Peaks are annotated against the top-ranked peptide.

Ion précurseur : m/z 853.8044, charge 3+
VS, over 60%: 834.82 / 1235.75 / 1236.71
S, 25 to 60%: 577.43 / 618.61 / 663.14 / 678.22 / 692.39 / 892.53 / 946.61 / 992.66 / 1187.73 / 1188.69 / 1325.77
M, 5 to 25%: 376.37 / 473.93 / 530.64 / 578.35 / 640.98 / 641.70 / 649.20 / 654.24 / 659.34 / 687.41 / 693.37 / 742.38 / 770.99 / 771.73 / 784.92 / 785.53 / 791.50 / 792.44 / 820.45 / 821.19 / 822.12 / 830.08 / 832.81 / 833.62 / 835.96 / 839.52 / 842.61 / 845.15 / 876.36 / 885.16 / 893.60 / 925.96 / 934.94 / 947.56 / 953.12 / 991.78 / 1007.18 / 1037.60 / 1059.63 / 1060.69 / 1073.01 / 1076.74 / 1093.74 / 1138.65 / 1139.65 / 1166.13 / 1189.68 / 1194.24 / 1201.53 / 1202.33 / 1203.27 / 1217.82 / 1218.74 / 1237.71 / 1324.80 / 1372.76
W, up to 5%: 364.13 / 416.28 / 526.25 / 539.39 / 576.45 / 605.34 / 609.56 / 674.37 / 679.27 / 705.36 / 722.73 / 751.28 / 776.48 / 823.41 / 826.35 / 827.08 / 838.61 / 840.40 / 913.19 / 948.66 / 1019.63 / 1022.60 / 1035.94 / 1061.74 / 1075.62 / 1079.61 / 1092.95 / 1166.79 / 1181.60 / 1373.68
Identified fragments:
376.37  y1
416.28  b1
473.93  b6++
577.43  y3
578.35  y3 13C
618.61  y9++
663.14  b9++
692.39  y4
693.37  y4 13C
705.36  b4
784.92  b11++
791.50  y5
792.44  y5 13C
833.62  b5
834.82  b12++
885.16  b13++
892.53  y6
893.60  y6 13C
934.94  b14++
946.61  b6
947.56  b6 13C
991.78  y7
1059.63  b7
1073.01  y17++
1138.65  y8
1139.65  y8 13C
1187.73  b8
1188.69  b8 13C
1218.74  y9-NH3
1235.75  y9
1236.71  y9 13C
1324.80  b9
1372.76  y10
1373.68  y10 13C
Putative IDs: {"(tmt)-WTTSQLLQHPFVTVDSNK(tmt)": "99%"}
Calculated monoisotopic mass: 2558.3899 Da | Bond coverage: 14 of 17 | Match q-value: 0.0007 | Observed mass: 2558.391 Da | Stretches of unproven order: T2-S4, S16-N17

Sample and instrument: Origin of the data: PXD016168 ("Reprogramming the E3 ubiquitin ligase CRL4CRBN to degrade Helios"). organism=Homo sapiens. The sample: run type: fraction series; strain: Jurkat; material: cells; health: T-cell acute lymphoblastic leukemia cell line; time: 4 hours; tmt channels: vehicle (DMSO) x3, ALV1 1 µM, ALV2 1 µM; fraction: 15. The proteins were cleaved with trypsin. Data were collected with CID fragmentation on Orbitrap Fusion Lumos. The fragment scans are low resolution (about ±0.5 m/z).